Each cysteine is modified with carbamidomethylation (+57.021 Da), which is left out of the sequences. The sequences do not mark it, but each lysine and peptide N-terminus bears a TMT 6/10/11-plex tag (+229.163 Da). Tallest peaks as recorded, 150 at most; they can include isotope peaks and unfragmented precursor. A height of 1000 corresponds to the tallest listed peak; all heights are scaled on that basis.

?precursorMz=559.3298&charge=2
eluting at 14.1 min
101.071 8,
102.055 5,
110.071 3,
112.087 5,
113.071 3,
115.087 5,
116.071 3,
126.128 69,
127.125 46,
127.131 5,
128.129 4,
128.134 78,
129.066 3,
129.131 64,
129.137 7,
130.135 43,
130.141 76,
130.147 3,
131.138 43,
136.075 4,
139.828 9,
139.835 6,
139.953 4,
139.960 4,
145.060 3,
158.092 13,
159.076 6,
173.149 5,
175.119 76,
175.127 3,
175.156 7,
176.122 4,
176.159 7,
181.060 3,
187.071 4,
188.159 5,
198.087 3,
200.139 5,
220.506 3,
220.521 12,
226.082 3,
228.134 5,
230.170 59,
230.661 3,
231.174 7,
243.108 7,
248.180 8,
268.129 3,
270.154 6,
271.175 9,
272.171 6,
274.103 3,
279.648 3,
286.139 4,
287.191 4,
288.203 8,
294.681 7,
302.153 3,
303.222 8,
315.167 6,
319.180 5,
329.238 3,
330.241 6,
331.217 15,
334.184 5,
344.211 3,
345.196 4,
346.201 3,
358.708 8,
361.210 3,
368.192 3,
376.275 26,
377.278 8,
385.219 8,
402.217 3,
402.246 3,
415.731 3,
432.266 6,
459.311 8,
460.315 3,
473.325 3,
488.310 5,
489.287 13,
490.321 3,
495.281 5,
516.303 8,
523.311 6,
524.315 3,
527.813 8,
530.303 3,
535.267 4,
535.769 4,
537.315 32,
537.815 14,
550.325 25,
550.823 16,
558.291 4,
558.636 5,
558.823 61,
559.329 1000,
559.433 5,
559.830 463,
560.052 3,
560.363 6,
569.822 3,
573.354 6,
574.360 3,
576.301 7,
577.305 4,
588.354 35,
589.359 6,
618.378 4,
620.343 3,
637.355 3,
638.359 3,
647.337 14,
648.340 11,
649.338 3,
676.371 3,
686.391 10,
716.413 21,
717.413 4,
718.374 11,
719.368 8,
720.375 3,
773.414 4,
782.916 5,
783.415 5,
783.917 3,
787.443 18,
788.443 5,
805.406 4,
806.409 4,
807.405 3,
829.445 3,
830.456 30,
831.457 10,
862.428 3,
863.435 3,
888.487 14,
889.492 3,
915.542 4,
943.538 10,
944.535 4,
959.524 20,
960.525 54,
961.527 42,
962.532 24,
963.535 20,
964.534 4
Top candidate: TTGVQNIR (prob. 99%)
Monoisotopic mass: 1116.6454 Da; Matched intensity: 76%; Backbone bonds with an ion: 7 of 7; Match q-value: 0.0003; Protein: Formate dehydrogenase-N subunit alpha (fdnG, A0A6P1ZH23); Residues: 412-419; Organism: Oceanidesulfovibrio marinus; Order not shown by the fragments: none
Identified fragments:
* 175.119 = y1
* 288.203 = y2
* 402.246 = y3
* 530.303 = y4
* 686.391 = y6
* 787.443 = y7
* 331.217 = b1
* 432.266 = b2
* 489.287 = b3
* 588.354 = b4
* 716.413 = b5
* 830.456 = b6
* 943.538 = b7
* 158.092 = y1-17
* 271.175 = y2-17
* 385.219 = y3-17
* 303.222 = a1
* 560.363 = a4
* 915.542 = a7
* 550.325 = prec-18^2
* 559.329 = prec^2
* 101.071 = imm(Q)
* 112.087 = imm(R-17)
* 230.170 = whole tag
* 126.128 = reporter ion
* 127.125 = reporter ion
* 127.131 = reporter ion
* 128.129 = reporter ion
* 128.134 = reporter ion
* 129.131 = reporter ion
* 129.137 = reporter ion
* 130.135 = reporter ion
* 130.141 = reporter ion
* 130.147 = reporter ion
* 131.138 = reporter ion
* 176.122 = y1+i
* 231.174 = whole tag+i
* 550.823 = prec-18^2+i
* 559.830 = prec^2+i
* 589.359 = b4+i
* 717.413 = b5+i
* 788.443 = y7+i
* 831.457 = b6+i
* 944.535 = b7+i

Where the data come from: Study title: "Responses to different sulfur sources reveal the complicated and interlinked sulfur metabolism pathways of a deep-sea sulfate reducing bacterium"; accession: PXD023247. Species: Oceanidesulfovibrio marinus. Experimental condition: run type: fraction series; strain: CS1; material: cells. The peptides result from digestion with trypsin. MS/MS on Q Exactive Plus, fragmentation by HCD.